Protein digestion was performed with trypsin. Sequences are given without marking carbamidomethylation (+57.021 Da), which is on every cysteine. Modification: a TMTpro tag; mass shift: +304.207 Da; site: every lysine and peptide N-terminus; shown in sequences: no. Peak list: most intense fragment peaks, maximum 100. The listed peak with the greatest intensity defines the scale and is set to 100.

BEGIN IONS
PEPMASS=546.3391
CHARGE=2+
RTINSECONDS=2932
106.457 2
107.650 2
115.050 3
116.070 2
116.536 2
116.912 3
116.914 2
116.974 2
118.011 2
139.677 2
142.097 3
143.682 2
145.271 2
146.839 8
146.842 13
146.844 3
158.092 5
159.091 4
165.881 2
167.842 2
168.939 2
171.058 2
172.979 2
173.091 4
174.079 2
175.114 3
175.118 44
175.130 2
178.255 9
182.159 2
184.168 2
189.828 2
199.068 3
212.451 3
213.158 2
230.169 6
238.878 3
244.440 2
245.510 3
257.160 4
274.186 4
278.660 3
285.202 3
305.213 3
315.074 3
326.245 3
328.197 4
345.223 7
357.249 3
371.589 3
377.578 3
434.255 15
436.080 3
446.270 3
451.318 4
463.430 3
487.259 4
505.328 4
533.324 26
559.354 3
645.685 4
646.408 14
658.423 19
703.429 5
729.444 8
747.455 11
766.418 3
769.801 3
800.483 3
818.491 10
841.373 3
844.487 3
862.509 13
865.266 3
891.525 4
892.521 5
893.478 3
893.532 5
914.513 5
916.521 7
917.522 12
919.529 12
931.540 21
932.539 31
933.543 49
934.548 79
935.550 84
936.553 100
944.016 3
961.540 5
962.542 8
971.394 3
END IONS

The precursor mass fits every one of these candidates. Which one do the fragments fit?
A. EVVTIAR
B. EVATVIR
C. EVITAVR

Which one? C, EVITAVR. Matched fragment ions of the b and y series: 5 for A, 5 for B and 11 for C.

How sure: near certain
Fragment assignments:
- 175.118: y1
- 274.186: y2
- 345.223: y3
- 446.270: y4
- 559.354: y5
- 658.423: y6
- 434.255: b1
- 533.324: b2
- 646.408: b3
- 747.455: b4
- 818.491: b5
- 158.092: y1-NH3
- 257.160: y2-NH3
- 328.197: y3-NH3
- 729.444: b4-H2O
- 800.483: b5-H2O
- 505.328: a2
- 305.213: intact tag